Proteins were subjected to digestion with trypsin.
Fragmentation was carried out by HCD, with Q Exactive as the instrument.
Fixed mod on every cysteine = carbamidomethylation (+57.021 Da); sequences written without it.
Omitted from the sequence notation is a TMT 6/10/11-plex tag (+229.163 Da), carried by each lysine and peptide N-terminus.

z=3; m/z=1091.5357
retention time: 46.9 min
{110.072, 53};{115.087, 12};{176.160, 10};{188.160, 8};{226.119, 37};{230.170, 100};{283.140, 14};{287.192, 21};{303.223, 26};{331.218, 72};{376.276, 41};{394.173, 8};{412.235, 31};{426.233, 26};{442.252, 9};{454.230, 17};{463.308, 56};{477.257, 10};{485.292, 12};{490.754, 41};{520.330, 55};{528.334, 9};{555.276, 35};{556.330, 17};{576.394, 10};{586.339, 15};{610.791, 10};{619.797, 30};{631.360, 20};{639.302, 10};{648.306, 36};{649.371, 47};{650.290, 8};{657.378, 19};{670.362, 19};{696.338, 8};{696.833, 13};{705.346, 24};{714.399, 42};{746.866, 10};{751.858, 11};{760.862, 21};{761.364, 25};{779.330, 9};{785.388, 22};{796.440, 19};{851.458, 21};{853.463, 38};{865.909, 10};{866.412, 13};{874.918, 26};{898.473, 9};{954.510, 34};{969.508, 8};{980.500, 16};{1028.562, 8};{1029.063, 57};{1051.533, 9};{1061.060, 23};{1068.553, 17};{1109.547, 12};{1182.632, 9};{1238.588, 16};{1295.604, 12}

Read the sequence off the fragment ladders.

In neutral form, the 3+ precursor at m/z 1091.5357 has a mass of 3271.585 Da.

Here is the y series, read from the C-terminus and starting from water plus a proton (19.018):
y1 376.276: +357.258 = K(+229.16)
y2 463.308: +87.032 = S
y3 520.330: +57.022 = G
y4 649.371: +129.041 = E
y5 796.440: +147.069 = F
y6 853.463: +57.023 = G
y7 954.510: +101.047 = T
y8 1068.553: +114.043 = N
Between the last y ion and the whole peptide (MH+): 2204.04 = an unresolved gap

The b ions, taken from the N-terminus, build up from a proton (1.007):
b1 331.218: +330.211 = T with the terminal +229.16
b3 485.292: +154.074 = possibly G + P
b4 556.330: +71.038 = A
b5 657.378: +101.048 = T
b6 714.399: +57.021 = G
b7 851.458: +137.059 = H
b8 980.500: +129.042 = E
b9 1109.547: +129.047 = E
b10 1238.588: +129.041 = E
b11 1295.604: +57.016 = G

From b 1295.604, y 1068.553 and the neutral mass: 909.44 = an unresolved gap

From these steps alone: T[gap 154.074]ATGHEEEG[gap 909.44]NTGFEGSK.

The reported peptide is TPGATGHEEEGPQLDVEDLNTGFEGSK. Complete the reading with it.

154.074 Da is PG, whose residues add up to 154.074.
909.44 Da is PQLDVEDL, whose residues add up to 909.444.
The peptide's calculated mass is 3271.589 Da.

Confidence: firm, 99%
Matched peaks:
376.276 → y1 +K
463.308 → y2 +S
520.330 → y3 +G
649.371 → y4 +E
796.440 → y5 +F
853.463 → y6 +G
954.510 → y7 +T
1068.553 → y8 +N
331.218 → b1 +T
485.292 → b3 +PG
556.330 → b4 +A
657.378 → b5 +T
714.399 → b6 +G
851.458 → b7 +H
426.233 → b7++
980.500 → b8 +E
490.754 → b8++
1109.547 → b9 +E
555.276 → b9++
1238.588 → b10 +E
619.797 → b10++
1295.604 → b11 +G
648.306 → b11++
696.833 → b12++ +P
760.862 → b13++ +Q
874.918 → b15++ +LD
631.360 → y4-H2O
1051.533 → y8-NH3
610.791 → b10-H2O++
639.302 → b11-H2O++
751.858 → b13-H2O++
865.909 → b15-H2O++
866.412 → b15-NH3++
303.223 → a1
528.334 → a4
226.119 → int PQ
283.140 → int GPQ
454.230 → int PQLD
110.072 → immonium H
230.170 → cleaved tag
761.364 → b13++ M+1